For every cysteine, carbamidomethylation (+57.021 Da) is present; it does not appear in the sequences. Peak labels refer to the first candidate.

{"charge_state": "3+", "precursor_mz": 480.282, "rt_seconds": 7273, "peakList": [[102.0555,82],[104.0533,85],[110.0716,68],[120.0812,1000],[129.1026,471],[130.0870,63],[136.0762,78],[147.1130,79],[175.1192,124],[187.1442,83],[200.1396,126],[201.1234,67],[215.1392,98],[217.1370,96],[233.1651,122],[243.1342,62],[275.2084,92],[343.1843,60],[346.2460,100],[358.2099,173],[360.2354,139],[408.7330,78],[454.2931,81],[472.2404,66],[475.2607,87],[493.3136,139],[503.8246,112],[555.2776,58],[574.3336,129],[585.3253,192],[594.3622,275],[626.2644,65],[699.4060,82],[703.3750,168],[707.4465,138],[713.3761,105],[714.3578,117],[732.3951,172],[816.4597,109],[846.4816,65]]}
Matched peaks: y1 +K at 147.11, y2 +K at 275.21, y3 +A at 346.25, y4 +F at 493.31, y5 +T at 594.36, y6 +L at 707.45, b4 at 472.24, b5 +L at 585.33, b6 +F at 732.40, y1-H2O at 129.10, y1-NH3 at 130.09, internal LT-CO at 187.14, internal AK at 200.14, internal LT at 215.14, Imm-E at 102.06, Imm-F at 120.08
Ranked matches:
- KVEDLFLTFAKK (very strong, 99%)
Theoretical neutral mass: 1437.8232 Da
Organism: Homo sapiens
Observed mass: 1437.824 Da
Order not fixed by the main ion series: K1-D4

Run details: Material from Homo sapiens was analysed. The digestion used trypsin. The instrument in this experiment was Q Exactive HF; ions were fragmented by HCD.